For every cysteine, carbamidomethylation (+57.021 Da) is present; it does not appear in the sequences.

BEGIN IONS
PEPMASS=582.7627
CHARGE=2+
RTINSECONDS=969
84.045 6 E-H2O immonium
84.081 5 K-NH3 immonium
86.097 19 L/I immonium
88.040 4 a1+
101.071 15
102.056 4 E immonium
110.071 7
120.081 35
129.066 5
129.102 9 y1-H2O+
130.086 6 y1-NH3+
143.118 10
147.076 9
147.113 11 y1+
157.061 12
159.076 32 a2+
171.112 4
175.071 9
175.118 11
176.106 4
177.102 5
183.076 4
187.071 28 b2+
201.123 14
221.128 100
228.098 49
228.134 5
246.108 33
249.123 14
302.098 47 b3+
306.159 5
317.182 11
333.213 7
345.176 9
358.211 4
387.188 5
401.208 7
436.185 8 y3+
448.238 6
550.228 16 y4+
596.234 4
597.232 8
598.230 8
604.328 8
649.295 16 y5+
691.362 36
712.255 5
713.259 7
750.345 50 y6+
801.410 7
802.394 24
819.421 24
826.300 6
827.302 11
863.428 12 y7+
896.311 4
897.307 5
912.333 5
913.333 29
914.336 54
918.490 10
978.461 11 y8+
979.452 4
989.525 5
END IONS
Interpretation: DADITVNCEK - 0.99
Modified residues: only the fixed ones | Formula: C46H77N13O20S | Calculated mass: 1163.5129 Da | Mass error: -1.7 ppm | Explained intensity: 30% | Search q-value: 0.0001 | Neutral mass: 1163.511 Da | Residues whose order the peaks leave open: D1-A2, C8-E9
Likely co-fragmented peptide: SSAVQSGVDSVK, 2+, precursor 582.30. Ions: b2+ 175.07, b3+ 246.11, y3+ 333.21, b4+ 345.18, y4+ 448.24, y6+ 604.33, y7+ 691.36, y8+ 819.42, y9+ 918.49, y10+ 989.53

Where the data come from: Organism of origin: Nezara viridula. Sample conditions: material: salivary glands; sex and stage: mature female; extract: soluble protein extract, trypsin digest. The digesting enzyme was trypsin. Instrument for these spectra: Q Exactive Plus.